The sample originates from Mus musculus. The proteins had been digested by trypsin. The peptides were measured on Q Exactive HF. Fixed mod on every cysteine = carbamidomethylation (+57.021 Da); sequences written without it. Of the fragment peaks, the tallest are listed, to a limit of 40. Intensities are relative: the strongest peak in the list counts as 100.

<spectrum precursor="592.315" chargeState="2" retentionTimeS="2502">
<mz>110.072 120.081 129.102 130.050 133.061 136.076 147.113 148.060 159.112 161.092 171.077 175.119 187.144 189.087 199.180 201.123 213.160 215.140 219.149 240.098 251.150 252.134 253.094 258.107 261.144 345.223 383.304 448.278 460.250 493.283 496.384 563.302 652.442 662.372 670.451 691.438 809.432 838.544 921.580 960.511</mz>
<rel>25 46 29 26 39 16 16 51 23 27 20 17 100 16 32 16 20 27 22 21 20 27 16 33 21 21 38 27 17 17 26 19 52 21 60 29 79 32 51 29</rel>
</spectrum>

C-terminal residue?
Lysine, i.e. K.

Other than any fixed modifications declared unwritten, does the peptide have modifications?
No modification to report.

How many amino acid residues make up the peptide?
Residue count: 11.

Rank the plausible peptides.
TSSVFVDSLTK (confident, 99%)

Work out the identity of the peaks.
y1 147.113
y4 448.278
y5 563.302
y6 662.372
y7 809.432
b2 189.087
y1-H2O 129.102
b2-H2O 171.077
b3-H2O 258.107
a2 161.092
imm. F 120.081

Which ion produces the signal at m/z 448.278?
m/z 448.278 is labelled y4, which refers to the last 4 residues (SLTK), charge 1+.

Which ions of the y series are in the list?
y1, y4, y5, y6 and y7.

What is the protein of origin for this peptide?
Filamin-A (Flna, Q8BTM8), residues 2530 to 2540.